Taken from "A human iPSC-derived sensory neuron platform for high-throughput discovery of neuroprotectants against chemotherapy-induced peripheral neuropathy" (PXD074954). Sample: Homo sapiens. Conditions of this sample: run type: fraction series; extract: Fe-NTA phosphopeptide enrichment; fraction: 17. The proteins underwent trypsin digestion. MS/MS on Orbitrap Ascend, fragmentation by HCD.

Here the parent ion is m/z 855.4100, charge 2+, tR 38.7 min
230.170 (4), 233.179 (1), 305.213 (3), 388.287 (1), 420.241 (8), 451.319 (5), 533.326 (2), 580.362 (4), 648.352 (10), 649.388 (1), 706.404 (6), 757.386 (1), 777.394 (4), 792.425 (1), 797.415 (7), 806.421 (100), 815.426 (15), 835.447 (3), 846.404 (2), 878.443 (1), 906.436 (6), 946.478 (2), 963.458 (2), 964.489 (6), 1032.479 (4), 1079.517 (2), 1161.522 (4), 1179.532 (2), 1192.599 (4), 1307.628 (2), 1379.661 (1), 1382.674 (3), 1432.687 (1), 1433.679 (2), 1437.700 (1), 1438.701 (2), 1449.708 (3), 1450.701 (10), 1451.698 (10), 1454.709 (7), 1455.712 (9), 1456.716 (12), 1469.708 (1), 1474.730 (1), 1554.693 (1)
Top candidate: [+304.2071]-DLDEEGS[+79.9663]EK[+304.2071]
Estimated confidence: secure, 99%
Next best: nothing close
Mods: a TMTpro tag on the N-terminus, phosphorylation on S7 and a TMTpro tag on K9
Theoretical neutral mass: 1708.8054 Da
Precursor mass error: +0.0 ppm
Share of listed intensity explained: 63%
Backbone bonds with an ion: 8 of 8
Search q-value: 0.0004
Protein: 17S U2 SnRNP complex component HTATSF1 (HTATSF1, O43719)
Order not fixed by the main ion series: none
Annotated peaks: 451.319: y1, 580.362: y2, 420.241: b1, 533.326: b2, 648.352: b3, 777.394: b4, 906.436: b5, 963.458: b6, 649.388: y3-H3PO4, 706.404: y4-H3PO4, 835.447: y5-H3PO4, 964.489: y6-H3PO4, 1079.517: y7-H3PO4, 1192.599: y8-H3PO4, 1032.479: b7-H3PO4, 1161.522: b8-H3PO4, 878.443: a5, 806.421: p-H3PO4^2, 846.404: p-H2O^2, 305.213: tag ion